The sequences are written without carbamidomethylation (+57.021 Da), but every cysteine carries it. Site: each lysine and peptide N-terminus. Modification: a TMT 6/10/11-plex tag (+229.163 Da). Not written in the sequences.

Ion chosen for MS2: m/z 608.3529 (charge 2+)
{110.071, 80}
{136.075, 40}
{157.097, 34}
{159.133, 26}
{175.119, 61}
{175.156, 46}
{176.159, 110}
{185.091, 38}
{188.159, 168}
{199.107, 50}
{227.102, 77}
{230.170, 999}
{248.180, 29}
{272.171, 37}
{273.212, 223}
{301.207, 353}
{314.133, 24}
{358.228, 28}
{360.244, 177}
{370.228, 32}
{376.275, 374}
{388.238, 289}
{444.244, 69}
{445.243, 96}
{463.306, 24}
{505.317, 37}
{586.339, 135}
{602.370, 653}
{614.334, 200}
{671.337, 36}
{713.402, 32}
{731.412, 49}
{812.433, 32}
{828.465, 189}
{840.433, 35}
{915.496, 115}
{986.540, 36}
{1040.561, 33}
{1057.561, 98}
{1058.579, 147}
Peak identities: y1 376.275; y2 505.317; y3 602.370; y4 731.412; y5 828.465; y6 915.496; b1 301.207; b2 388.238; b4 614.334; b6 840.433; y4-H2O 713.402; b2-H2O 370.228; a1 273.212; a2 360.244; a4 586.339; a6 812.433; internal-SP-CO 157.097; internal-SP 185.091; internal-PE-CO 199.107; internal-PE 227.102; internal-SPE 314.133; tag ion 230.170
Shortlist:
* ASPEPEK (confidence 99%)
Modifications: only the fixed ones | Error: -0.0 ppm | Matched intensity: 78% | Bond coverage: 6 of 6 | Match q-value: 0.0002 | From protein: MYND-type zinc finger-containing chromatin reader ZMYND8 (ZMYND8, Q9ULU4) | Residues: 667-673 | Species: Homo sapiens

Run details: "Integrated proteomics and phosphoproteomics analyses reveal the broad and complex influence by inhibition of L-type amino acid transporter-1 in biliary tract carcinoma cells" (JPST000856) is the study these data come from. Biological source: Homo sapiens. Experimental condition: strain: KKU-213; material: biliary tract cancer cells; extract: whole proteome. The protease here was trypsin. Tandem mass spectra were obtained on Q Exactive.